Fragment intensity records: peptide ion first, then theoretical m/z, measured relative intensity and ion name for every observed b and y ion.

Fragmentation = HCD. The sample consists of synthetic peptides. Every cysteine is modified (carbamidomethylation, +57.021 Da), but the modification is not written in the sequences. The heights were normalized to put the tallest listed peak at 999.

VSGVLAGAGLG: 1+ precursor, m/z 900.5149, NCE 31
187.108:110 = b2
189.123:100 = y2
244.129:999 = b3
246.145:200 = y3
343.198:759 = b4
374.203:230 = y5
445.241:450 = y6
456.282:500 = b5
527.319:410 = b6
558.325:340 = y7
584.340:440 = b7
655.377:440 = b8
712.399:819 = b9
825.483:330 = b10

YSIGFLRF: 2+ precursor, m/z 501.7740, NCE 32
166.086:20 = y1
251.103:220 = b2
322.187:40 = y2
376.726:20 = y6++
435.271:90 = y3
582.340:120 = y4
639.361:999 = y5
752.445:579 = y6
839.477:549 = y7

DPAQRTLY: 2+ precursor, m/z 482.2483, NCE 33
182.081:410 = y1
213.087:260 = b2
284.124:120 = b3
284.646:40 = b5++
295.165:50 = y2
335.169:90 = b6++
391.711:30 = b7++
412.183:20 = b4
424.735:330 = y7++
552.314:210 = y4
568.284:50 = b5
669.331:150 = b6
680.373:629 = y5
751.410:999 = y6
782.416:90 = b7
848.462:50 = y7

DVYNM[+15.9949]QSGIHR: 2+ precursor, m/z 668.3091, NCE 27
175.119:320 = y1
215.103:250 = b2
312.178:370 = y2
378.166:100 = b3
422.708:90 = y7++
425.262:50 = y3
479.730:350 = y8++
482.283:220 = y4
492.209:60 = b4
561.261:999 = y9++
569.315:350 = y5
610.796:150 = y10++
639.244:90 = b5
697.374:400 = y6
767.303:30 = b6
844.409:310 = y7
854.335:30 = b7
911.356:40 = b8
958.452:529 = y8
1121.516:250 = y9
1161.499:100 = b10

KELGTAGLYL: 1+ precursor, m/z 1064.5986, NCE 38
258.145:999 = b2
295.165:523 = y2
371.229:595 = b3
428.250:476 = b4
529.298:167 = b5
600.335:238 = b6
657.357:452 = b7
770.441:238 = b8

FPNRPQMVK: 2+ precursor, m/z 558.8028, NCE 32
147.113:999 = y1
245.128:75 = b2
246.181:275 = y2
370.696:300 = b6++
377.222:100 = y3
436.216:275 = b7++
485.269:874 = y8++
515.273:100 = b4
602.333:100 = y5
740.384:275 = b6
758.434:25 = y6
871.424:400 = b7
969.530:225 = y8
970.493:375 = b8

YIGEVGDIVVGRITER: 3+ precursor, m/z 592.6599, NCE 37
175.119:160 = y1
277.155:70 = b2
304.162:10 = y2
334.176:30 = b3
405.209:20 = y3
415.746:20 = y7++
465.280:20 = y8++
518.293:20 = y4
521.822:370 = y9++
579.336:20 = y10++
607.846:150 = y11++
657.380:240 = y12++
721.902:50 = y13++
731.416:10 = y6
750.412:999 = y14++
806.954:100 = y15++
830.484:20 = y7

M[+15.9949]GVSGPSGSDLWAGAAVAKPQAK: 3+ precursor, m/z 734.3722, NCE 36
147.113:100 = y1
205.064:390 = b2
218.150:60 = y2
304.133:519 = b3
346.208:40 = y3
391.165:60 = b4
406.753:50 = y8++
443.261:999 = y4
448.186:30 = b5
470.782:20 = y10++
506.301:20 = y11++
571.356:190 = y5
599.341:10 = y12++
632.271:20 = b7
642.393:290 = y6
689.292:10 = b8
741.462:150 = y7
812.499:170 = y8
877.465:30 = y18++
883.536:80 = y9
891.351:90 = b10
905.976:30 = y19++
940.557:350 = y10
949.492:40 = y20++
1004.435:140 = b11
1011.595:290 = y11
1197.674:140 = y12
1310.758:40 = y13
1425.785:20 = y14

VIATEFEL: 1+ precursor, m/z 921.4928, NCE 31
213.160:999 = b2
261.145:110 = y2
284.197:769 = b3
385.245:350 = b4
408.213:310 = y3
514.287:360 = b5
537.255:90 = y4
661.356:170 = b6
790.398:80 = b7

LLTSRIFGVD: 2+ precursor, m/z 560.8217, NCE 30
134.045:110 = y1
227.175:240 = b2
233.113:70 = y2
290.135:30 = y3
328.223:20 = b3
437.203:40 = y4
444.769:20 = b8++
571.356:50 = b5
684.440:50 = b6
706.388:20 = y6
793.420:130 = y7
831.509:130 = b7
888.530:300 = b8
894.468:999 = y8
987.599:70 = b9
1007.552:120 = y9